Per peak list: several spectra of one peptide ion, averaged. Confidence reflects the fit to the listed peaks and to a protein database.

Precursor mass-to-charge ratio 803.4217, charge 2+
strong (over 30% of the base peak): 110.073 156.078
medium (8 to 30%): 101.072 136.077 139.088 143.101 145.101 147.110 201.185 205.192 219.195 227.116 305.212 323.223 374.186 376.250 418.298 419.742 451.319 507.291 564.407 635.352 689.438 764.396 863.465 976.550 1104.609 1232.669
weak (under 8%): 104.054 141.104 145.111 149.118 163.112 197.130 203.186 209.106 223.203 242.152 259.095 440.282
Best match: [iTRAQ8plex]-AMQEVLQQFAH
Assignment confidence: 0.99
Runners-up: none
Theoretical neutral mass: 1604.8288 Da
Share of listed intensity explained: 59%
Bonds covered: 10 of 10
Source protein: 2-oxoglutarate dehydrogenase E1 component (sucA, P0AFG3)
Taxon: Escherichia coli
Peak annotations:
156.078  y1
227.116  y2
374.186  y3
376.250  b1
507.291  b2
635.352  b3
764.396  b4
863.465  b5
976.550  b6
1104.609  b7
1232.669  b8
209.106  y2-H2O
242.152  int. LQ
101.072  imm(Q)
104.054  imm(M)
110.073  imm(H)
305.212  intact tag

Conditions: Origin (species): Escherichia coli. Spectra were acquired by HCD fragmentation.